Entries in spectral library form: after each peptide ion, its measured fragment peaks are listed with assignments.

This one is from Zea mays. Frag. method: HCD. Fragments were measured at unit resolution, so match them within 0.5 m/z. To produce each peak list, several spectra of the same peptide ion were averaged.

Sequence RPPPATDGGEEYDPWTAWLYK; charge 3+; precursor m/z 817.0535
120.2|34
129.1|42 <a1 or y1-18>
130.1|54
136.1|72 <immonium Y>
147.2|41 <y1>
159.0|34 <immonium W>
171.1|25
173.1|24
175.1|29
177.1|42
185.2|25
186.1|26
201.2|57
205.1|27
213.1|28
229.1|38
244.1|44
254.1|34 <b2>
262.2|43
269.2|29
272.2|27
276.2|25
284.2|32
310.2|25 <y2>
328.2|32
359.3|24
372.3|26
381.3|30
382.3|27
472.3|30
532.5|32
609.4|25 <y4>
648.6|25
706.6|25
716.3|24
724.7|26
735.5|29 <b7>
737.7|25
757.7|57
758.5|38
781.4|32 <y6>
782.5|27
792.5|37 <b8>
849.5|31 <b9>
854.4|24
886.5|64
891.5|25
892.4|33
893.5|43
978.5|28 <b10>
1023.6|34
1024.6|32
1033.6|100
1034.5|31
1064.5|59 <y8>
1087.8|57
1107.5|47 <b11>
1124.6|46
1125.6|90
1146.7|31
1179.6|26 <y9>
1224.6|39
1233.7|32
1385.7|39 <b13>
ID confidence: secure, 99%

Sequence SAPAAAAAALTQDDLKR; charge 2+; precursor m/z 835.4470
283.1|6
353.1|3
354.1|8
380.2|17 <b5-18>
382.2|13
398.2|8 <b5>
408.1|2
416.2|9 <y3>
441.2|3 <a6>
451.2|20 <b6-18>
453.2|11
469.2|9 <b6>
523.2|3 <b7-17>
530.3|1
531.3|9 <y4>
540.2|7 <b7>
593.3|9 <b8-18>
611.2|7 <b8>
637.0|7 <y12(2+)>
646.3|4 <y5>
672.3|4 <y13(2+)>
682.3|5 <b9>
683.3|2 <b9 13C>
708.0|2 <y14(2+)>
721.5|5
756.6|100 <y15(2+)>
774.4|11 <y6>
826.5|5 <p-18(2+)>
875.4|32 <y7>
970.5|2 <y8-18>
988.5|32 <y8>
989.5|8 <y8 13C>
1042.5|2 <y9-17>
1059.5|48 <y9>
1060.5|17 <y9 13C>
1112.6|2 <y10-18>
1113.6|2 <y10-17>
1130.6|50 <y10>
1131.6|25 <y10 13C>
1157.6|4
1171.5|5
1201.6|45 <y11>
1202.6|20 <y11 13C>
1255.7|2 <y12-17>
1272.7|33 <y12>
1273.6|14 <y12 13C>
1343.7|15 <y13>
1344.7|5 <y13 13C>
1414.8|5 <y14>
1415.8|4 <y14 13C>
1511.8|3 <y15>
1512.8|1 <y15 13C>
ID confidence: secure, 99%